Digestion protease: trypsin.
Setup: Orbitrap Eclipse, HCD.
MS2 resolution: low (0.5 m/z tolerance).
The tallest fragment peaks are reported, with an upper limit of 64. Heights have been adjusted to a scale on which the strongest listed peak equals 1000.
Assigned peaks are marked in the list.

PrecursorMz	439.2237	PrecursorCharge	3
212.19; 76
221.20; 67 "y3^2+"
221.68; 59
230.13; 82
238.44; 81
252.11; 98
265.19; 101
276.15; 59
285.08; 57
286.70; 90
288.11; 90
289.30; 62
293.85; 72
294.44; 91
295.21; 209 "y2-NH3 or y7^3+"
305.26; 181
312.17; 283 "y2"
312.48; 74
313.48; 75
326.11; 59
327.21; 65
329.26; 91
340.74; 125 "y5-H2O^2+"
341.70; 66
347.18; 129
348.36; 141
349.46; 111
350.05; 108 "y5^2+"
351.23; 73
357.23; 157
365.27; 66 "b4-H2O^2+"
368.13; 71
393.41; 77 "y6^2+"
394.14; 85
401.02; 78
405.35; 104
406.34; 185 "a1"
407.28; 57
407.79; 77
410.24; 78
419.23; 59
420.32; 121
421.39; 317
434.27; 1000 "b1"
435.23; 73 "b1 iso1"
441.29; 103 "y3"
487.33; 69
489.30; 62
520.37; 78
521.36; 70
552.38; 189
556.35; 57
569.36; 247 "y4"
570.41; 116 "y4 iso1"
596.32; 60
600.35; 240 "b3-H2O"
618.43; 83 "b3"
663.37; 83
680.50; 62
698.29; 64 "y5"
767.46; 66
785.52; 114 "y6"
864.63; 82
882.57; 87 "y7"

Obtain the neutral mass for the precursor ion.
From (m/z − 1.00728) × 3 we get 1314.649 Da.

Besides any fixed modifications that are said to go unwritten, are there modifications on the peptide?
Yes: a TMTpro tag on the N-terminus.

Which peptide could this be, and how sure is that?
(tmtpro)-EPSEQEHR (confident, 99%)

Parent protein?
Smad nuclear-interacting protein 1 (SNIP1, Q8TAD8), residues 126 to 133.

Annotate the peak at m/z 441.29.
The ion y3 gives the peak at m/z 441.29; it corresponds to the last 3 residues (EHR), charge 1+.

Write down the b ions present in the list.
b1 and b3.